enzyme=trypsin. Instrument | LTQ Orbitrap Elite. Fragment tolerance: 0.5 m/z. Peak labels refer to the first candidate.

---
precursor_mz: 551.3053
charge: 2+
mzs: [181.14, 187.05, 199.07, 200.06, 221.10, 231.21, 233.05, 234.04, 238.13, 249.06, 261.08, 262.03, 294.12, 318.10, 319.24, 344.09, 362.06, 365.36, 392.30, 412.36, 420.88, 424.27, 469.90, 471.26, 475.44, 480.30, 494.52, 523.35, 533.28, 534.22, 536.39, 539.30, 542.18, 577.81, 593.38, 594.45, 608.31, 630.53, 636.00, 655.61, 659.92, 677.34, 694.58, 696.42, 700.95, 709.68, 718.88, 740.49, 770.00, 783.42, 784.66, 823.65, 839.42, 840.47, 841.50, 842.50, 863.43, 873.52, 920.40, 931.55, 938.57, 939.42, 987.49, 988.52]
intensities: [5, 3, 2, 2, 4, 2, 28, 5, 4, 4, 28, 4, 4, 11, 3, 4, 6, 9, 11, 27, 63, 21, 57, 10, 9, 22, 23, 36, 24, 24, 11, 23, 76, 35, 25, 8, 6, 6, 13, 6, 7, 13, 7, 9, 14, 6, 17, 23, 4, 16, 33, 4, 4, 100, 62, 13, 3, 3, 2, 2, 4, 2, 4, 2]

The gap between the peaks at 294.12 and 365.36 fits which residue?
The spacing comes out at 71.24. That corresponds to alanine (A), residue mass 71.04.

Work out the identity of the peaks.
y1 +R[+6.0201]	181.14
y2 +L	294.12
y3 +A	365.36
y4 +D	480.30
y5 +I	593.38
y6 +F	740.49
y7 +T	841.50
y8 +P	938.57
y8 2+	469.90
b2 +YP	261.08
y7-H2O 2+	412.36
b3-H2O	344.09
a2	233.05
parent-H2O 2+	542.18
y5 isotope	594.45
y7 isotope	842.50
y8 isotope	939.42

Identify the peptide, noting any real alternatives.
YPTFIDALR[+6.0201]
Estimated confidence: very high, 99%

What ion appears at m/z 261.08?
m/z 261.08 is due to b2, that is, the first 2 residues (YP), charge 1+.

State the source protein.
Pescadillo homolog (PES1, O00541), residues 124 to 132.